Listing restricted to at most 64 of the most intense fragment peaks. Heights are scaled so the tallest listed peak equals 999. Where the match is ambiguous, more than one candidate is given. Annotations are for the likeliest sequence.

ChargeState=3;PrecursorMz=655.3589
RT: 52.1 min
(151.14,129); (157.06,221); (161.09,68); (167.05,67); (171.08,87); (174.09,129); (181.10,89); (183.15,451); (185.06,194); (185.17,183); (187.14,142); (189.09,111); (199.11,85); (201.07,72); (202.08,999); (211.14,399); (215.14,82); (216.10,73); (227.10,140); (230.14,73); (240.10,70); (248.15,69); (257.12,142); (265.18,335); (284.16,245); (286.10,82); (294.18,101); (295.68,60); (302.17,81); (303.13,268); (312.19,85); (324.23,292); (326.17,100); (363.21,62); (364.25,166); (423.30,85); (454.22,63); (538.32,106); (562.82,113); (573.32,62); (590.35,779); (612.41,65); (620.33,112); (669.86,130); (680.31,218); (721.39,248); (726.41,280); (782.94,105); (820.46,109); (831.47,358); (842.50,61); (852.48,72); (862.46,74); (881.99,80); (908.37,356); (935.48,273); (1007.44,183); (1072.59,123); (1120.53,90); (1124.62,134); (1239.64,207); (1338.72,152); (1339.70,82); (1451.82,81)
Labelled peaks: y1 at 151.14, a2 at 174.09, TP-H2O internal at 181.10, PI-CO internal at 183.15, b2-NH3 at 185.06, TP internal at 199.11, b2 at 202.08, PI internal at 211.14, NT internal at 216.10, PE internal at 227.10, y2-NH3 at 248.15, y2 at 265.18, b3-NH3 at 286.10, TPI-H2O internal at 294.18, y5^2+ at 295.68, b3 at 303.13, TPI internal at 312.19, PIL internal at 324.23, PEV internal at 326.17, y3 at 364.25, PILV internal at 423.30, PILVD internal at 538.32, y10^2+ at 562.82, y5-NH3 at 573.32, y5 at 590.35, y11^2+ at 620.33, y12^2+ at 669.86, y6 at 721.39, y13^2+ at 726.41, y14^2+ at 782.94, y7 at 820.46, y15^2+ at 831.47, y16^2+ at 881.99, y8 at 935.48, y10 at 1124.62, y11 at 1239.64, y12 at 1338.72, y13 at 1451.82
Candidate sequences:
1. SNTPILVDGK(+4)DVMPEVNK(+4)	0.99
Modifications: a SILAC label on K10 and a SILAC label on K18; Chemical formula: C84H134[2H]8N22O29S; Monoisotopic mass: 1963.0536 Da; Precursor error: +0.7 ppm; Share of listed intensity explained: 71%; Bonds covered: 14 of 17; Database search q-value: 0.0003; Taxon: Homo sapiens

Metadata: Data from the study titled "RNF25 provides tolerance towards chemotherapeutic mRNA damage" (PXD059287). The sample was taken from Homo sapiens. The study asks how cells tolerate RNA damage caused by the chemotherapeutic nucleoside analogue azacytidine, and identifies RNF25 as a resistance factor and GCN1/GCN2 as mediators of the integrated stress response. Triple-SILAC-labelled HAP1 cells of different genotypes (control AAVS, RNF25, GCN1 or GCN2 knockout) were treated with cytidine or azacytidine for 4 hours. Labels were pooled, and ubiquitylome (diGly) and phosphoproteome enrichments were analysed. Sample conditions: strain: HAP1; material: cells; dose: 5 µM; time: 4 hours; extract: diGly (ubiquitin remnant) peptide enrichment. The sample was digested using trypsin. Tandem mass spectra were obtained on Q Exactive Plus by means of HCD fragmentation.